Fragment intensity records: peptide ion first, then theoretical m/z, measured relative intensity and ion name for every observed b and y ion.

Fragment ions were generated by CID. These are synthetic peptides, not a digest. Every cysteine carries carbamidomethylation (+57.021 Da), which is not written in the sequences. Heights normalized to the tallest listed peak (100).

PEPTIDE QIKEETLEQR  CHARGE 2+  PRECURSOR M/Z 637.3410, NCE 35
```
- 242.150[1] <b2>
- 303.178[3] <y2>
- 365.193[1] <b6^2+>
- 370.245[1] <b3>
- 388.201[1] <y6^2+>
- 432.220[1] <y3>
- 452.722[1] <y7^2+>
- 486.256[1] <b8^2+>
- 499.287[1] <b4>
- 516.770[1] <y8^2+>
- 545.304[1] <y4>
- 550.285[1] <b9^2+>
- 573.312[1] <y9^2+>
- 628.330[100] <b5>
- 646.352[1] <y5>
- 729.378[1] <b6>
- 775.394[2] <y6>
- 842.462[1] <b7>
- 904.437[3] <y7>
- 971.504[1] <b8>
- 1032.532[2] <y8>
- 1099.563[1] <b9>
- 1145.616[1] <y9>
```

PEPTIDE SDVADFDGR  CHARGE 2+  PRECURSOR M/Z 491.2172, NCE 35
```
- 175.119[3] <y1>
- 203.066[12] <b2>
- 232.140[14] <y2>
- 302.135[37] <b3>
- 305.135[1] <y5^2+>
- 340.654[1] <y6^2+>
- 347.167[11] <y3>
- 373.172[25] <b4>
- 390.188[34] <y7^2+>
- 447.701[1] <y8^2+>
- 494.236[1] <y4>
- 609.263[68] <y5>
- 635.267[6] <b6>
- 680.300[100] <y6>
- 750.294[4] <b7>
- 779.368[32] <y7>
- 807.316[1] <b8>
- 894.395[1] <y8>
```

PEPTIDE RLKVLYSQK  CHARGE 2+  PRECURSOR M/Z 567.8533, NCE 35
```
- 249.182[6] <b4^2+>
- 263.137[1] <y4^2+>
- 270.192[7] <b2>
- 275.171[10] <y2>
- 305.724[1] <b5^2+>
- 362.203[43] <y3>
- 369.213[2] <y6^2+>
- 387.255[7] <b6^2+>
- 398.287[19] <b3>
- 430.771[9] <b7^2+>
- 433.261[1] <y7^2+>
- 494.801[35] <b8^2+>
- 497.356[33] <b4>
- 525.267[40] <y4>
- 610.440[54] <b5>
- 638.351[24] <y5>
- 737.419[14] <y6>
- 773.503[100] <b6>
- 860.535[36] <b7>
- 865.514[7] <y7>
- 978.598[12] <y8>
- 988.594[76] <b8>
```

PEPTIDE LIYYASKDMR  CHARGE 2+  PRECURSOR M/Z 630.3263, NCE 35
```
- 227.175[5] <b2>
- 306.159[79] <y2>
- 354.179[1] <y6^2+>
- 390.239[4] <b3>
- 420.237[1] <b7^2+>
- 421.186[4] <y3>
- 435.711[3] <y7^2+>
- 477.750[1] <b8^2+>
- 517.242[44] <y8^2+>
- 543.270[2] <b9^2+>
- 549.281[3] <y4>
- 553.302[2] <b4>
- 573.784[9] <y9^2+>
- 624.339[1] <b5>
- 636.313[7] <y5>
- 707.350[15] <y6>
- 711.371[2] <b6>
- 839.466[4] <b7>
- 870.414[15] <y7>
- 954.493[100] <b8>
- 1033.477[20] <y8>
- 1085.534[2] <b9>
- 1146.561[1] <y9>
```

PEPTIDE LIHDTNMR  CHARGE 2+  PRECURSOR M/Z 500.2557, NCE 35
```
- 175.119[1] <y1>
- 227.175[1] <b2>
- 240.134[1] <b4^2+>
- 261.129[1] <y4^2+>
- 306.159[1] <y2>
- 364.234[7] <b3>
- 387.172[100] <y6^2+>
- 413.200[1] <b7^2+>
- 420.202[1] <y3>
- 443.714[7] <y7^2+>
- 479.261[2] <b4>
- 521.250[4] <y4>
- 580.309[1] <b5>
- 636.277[15] <y5>
- 694.352[1] <b6>
- 773.336[14] <y6>
- 825.392[1] <b7>
- 886.420[1] <y7>
```

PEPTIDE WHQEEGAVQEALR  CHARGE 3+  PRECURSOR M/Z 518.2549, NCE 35
```
- 175.119[5] <y1>
- 180.124[1] <y3^2+>
- 244.645[1] <y4^2+>
- 288.203[10] <y2>
- 291.127[1] <b4^2+>
- 308.674[13] <y5^2+>
- 324.146[1] <b2>
- 355.648[2] <b5^2+>
- 358.208[23] <y6^2+>
- 359.240[26] <y3>
- 384.159[1] <b6^2+>
- 393.727[2] <y7^2+>
- 419.678[25] <b7^2+>
- 422.238[3] <y8^2+>
- 452.204[2] <b3>
- 469.212[100] <b8^2+>
- 486.759[1] <y9^2+>
- 488.283[43] <y4>
- 533.241[25] <b9^2+>
- 551.280[1] <y10^2+>
- 581.247[3] <b4>
- 616.341[80] <y5>
- 633.281[23] <b11^2+>
- 683.839[1] <y12^2+>
- 689.823[23] <b12^2+>
- 710.289[4] <b5>
- 715.410[11] <y6>
- 767.311[3] <b6>
- 786.447[1] <y7>
- 838.348[31] <b7>
- 843.468[1] <y8>
- 937.416[13] <b8>
- 972.511[1] <y9>
- 1065.475[1] <b9>
- 1194.517[1] <b10>
- 1265.555[1] <b11>
```

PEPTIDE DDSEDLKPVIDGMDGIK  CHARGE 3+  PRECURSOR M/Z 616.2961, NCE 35
```
- 216.626[1] <y4^2+>
- 231.061[12] <b2>
- 260.197[1] <y2>
- 282.147[1] <y5^2+>
- 310.657[2] <y6^2+>
- 317.218[5] <y3>
- 318.093[5] <b3>
- 368.171[9] <y7^2+>
- 402.175[2] <b7^2+>
- 424.713[12] <y8^2+>
- 432.245[7] <y4>
- 447.136[7] <b4>
- 450.701[4] <b8^2+>
- 474.247[1] <y9^2+>
- 500.235[14] <b9^2+>
- 522.773[26] <y10^2+>
- 556.777[16] <b10^2+>
- 562.163[9] <b5>
- 563.286[10] <y5>
- 586.821[27] <y11^2+>
- 620.307[8] <y6>
- 642.801[2] <b12^2+>
- 643.363[29] <y12^2+>
- 675.247[28] <b6>
- 700.876[74] <y13^2+>
- 708.322[4] <b13^2+>
- 735.334[67] <y7>
- 765.398[39] <y14^2+>
- 765.835[39] <b14^2+>
- 803.342[26] <b7>
- 808.914[100] <y15^2+>
- 848.418[19] <y8>
- 850.888[9] <b16^2+>
- 866.427[1] <y16^2+>
- 900.395[1] <b8>
- 947.487[2] <y9>
- 999.463[19] <b9>
- 1044.539[5] <y10>
- 1112.547[4] <b10>
- 1227.574[1] <b11>
- 1284.595[1] <b12>
- 1285.718[1] <y12>
```

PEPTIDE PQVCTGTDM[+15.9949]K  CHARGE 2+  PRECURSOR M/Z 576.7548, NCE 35
```
- 226.119[13] <b2>
- 284.126[1] <y5^2+>
- 294.148[26] <y2>
- 325.187[7] <b3>
- 409.175[2] <y3>
- 414.665[1] <y7^2+>
- 464.199[2] <y8^2+>
- 485.218[5] <b4>
- 510.223[6] <y4>
- 528.228[15] <y9^2+>
- 567.244[100] <y5>
- 586.265[1] <b5>
- 643.287[1] <b6>
- 668.292[10] <y6>
- 744.334[1] <b7>
- 828.323[15] <y7>
- 859.361[36] <b8>
- 927.391[23] <y8>
- 1006.397[3] <b9>
- 1055.450[2] <y9>
```